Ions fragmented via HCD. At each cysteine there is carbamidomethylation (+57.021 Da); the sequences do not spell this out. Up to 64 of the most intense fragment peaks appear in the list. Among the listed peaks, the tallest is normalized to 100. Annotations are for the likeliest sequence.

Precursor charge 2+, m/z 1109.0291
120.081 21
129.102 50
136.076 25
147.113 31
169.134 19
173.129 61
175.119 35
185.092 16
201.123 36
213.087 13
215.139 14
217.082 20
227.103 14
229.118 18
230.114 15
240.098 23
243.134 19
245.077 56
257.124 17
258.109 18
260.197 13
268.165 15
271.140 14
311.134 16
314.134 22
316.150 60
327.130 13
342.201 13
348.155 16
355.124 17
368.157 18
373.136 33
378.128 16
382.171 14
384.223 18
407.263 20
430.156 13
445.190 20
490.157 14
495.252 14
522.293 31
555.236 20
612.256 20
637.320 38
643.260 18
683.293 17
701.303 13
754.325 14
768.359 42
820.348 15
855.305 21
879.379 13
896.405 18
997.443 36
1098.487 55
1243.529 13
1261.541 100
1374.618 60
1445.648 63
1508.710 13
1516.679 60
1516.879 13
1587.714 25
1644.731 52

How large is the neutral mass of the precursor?
2216.044 Da = 2 × (m/z − 1.00728).

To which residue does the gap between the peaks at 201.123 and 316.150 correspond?
The residue mass of aspartate (D) is 115.027, which matches the gap of 115.027.

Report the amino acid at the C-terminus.
Residue: lysine (K).

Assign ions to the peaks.
147.113 -> y1, 260.197 -> y2, 407.263 -> y3, 522.293 -> y4, 637.320 -> y5, 768.359 -> y6, 201.123 -> b2, 316.150 -> b3, 445.190 -> b4, 701.303 -> b7, 129.102 -> y1-H2O, 555.236 -> b5-H2O, 612.256 -> b6-H2O, 683.293 -> b7-H2O, 173.129 -> a2, 257.124 -> int QGA, 271.140 -> int GAAA, 355.124 -> int DEQ-H2O, 373.136 -> int DEQ, 378.128 -> int DDF, 430.156 -> int DEQG, 490.157 -> int QMDD, 120.081 -> imm F, 136.076 -> imm Y

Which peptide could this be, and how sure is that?
- SLDEQGAAAIYTTQMDDFLK (99%)

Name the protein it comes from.
Villin-1 (VIL1, P09327), residues 71 to 90.

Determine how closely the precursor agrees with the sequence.
The expected m/z is 1109.0226, making the error +5.8 ppm.

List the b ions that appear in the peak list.
b2, b3, b4 and b7.

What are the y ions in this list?
y1, y2, y3, y4, y5 and y6.